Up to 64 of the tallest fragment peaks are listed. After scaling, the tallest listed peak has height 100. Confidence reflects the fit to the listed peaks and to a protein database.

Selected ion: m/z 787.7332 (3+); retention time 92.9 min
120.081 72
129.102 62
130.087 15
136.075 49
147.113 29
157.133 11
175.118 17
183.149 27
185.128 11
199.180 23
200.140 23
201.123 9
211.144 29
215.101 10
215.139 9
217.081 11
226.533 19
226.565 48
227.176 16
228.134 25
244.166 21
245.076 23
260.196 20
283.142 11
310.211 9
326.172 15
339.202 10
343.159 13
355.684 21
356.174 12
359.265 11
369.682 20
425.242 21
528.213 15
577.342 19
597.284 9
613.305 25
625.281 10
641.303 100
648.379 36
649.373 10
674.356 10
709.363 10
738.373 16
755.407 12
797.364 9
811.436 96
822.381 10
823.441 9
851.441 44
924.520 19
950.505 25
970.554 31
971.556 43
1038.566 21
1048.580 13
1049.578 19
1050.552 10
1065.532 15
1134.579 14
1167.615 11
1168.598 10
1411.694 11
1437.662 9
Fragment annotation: 120.081: Imm-F | 129.102: y1-H2O | 130.087: y1-NH3 | 136.075: Imm-Y | 147.113: y1 | 183.149: IP-CO internal | 200.140: NI-CO internal | 211.144: IP internal | 215.101: VD internal | 217.081: DE-CO internal | 228.134: NI internal | 245.076: DE internal | 260.196: y2 | 310.211: PLV internal | 356.174: b3 | 359.265: y3 | 369.682: b7++ | 425.242: PLVD internal | 528.213: b5 | 577.342: y5 | 613.305: a6 | 641.303: b6 | 648.379: y6 | 811.436: y7 | 823.441: a8 | 851.441: b8 | 924.520: y8 | 950.505: b9 | 1038.566: y9 | 1065.532: b10 | 1167.615: y10 | 1437.662: b13
Candidate: FAHDGIPLVDEENIYASMVLK (99%)
Calculated mass: 2360.1722 Da | Cleavages seen: 16 of 20 | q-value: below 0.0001 | Protein match: Zn-dependent peptidase (Ferpe_0192, H9UA00) | Organism: Fervidobacterium pennivorans | Observed mass: 2360.178 Da | Peptide ends: one end was not made by the enzyme | Order not fixed by the main ion series: F1-H3, D4-G5, S17-M18

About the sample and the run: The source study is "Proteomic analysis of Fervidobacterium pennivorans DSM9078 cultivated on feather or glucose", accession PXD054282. This one is from Fervidobacterium pennivorans DSM 9078. Digestion was done with trypsin. Mass spectrometer: Orbitrap Exploris 480.